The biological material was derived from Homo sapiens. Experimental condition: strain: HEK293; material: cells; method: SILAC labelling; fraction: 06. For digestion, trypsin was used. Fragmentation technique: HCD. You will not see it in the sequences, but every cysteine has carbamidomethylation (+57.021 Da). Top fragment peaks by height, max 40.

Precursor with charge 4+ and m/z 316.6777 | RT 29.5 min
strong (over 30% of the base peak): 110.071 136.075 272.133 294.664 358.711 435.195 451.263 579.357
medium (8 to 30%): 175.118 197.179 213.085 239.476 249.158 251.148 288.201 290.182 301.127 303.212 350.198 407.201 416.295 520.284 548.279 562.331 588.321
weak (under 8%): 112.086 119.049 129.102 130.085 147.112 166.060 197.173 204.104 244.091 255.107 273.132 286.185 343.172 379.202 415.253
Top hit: RDYLHYIRK - high, 99%
Modifications: none; Molecular formula: C58H90N18O14; Matched intensity: 79%; Bond coverage: 7 of 8; Protein match: Small ribosomal subunit protein uS17 (RPS11, P62280); Taxon: Homo sapiens
Marked peaks:
110.071 H immonium
272.133 b2
136.075 Y immonium
435.195 b3
579.357 y4
358.711 y5++
548.279 b4
416.295 y3
407.201 a3
520.284 a4
562.331 y4-NH3
239.476 y5+++
301.127 int HY
251.148 int LH
350.198 y5-NH3++
290.182 y4++
303.212 y2
273.132 int HY-CO
286.185 y2-NH3
112.086 R-NH3 immonium
130.085 y1-NH3
129.102 y1-H2O
255.107 b2-NH3
343.172 b5++
147.112 y1
415.253 y6++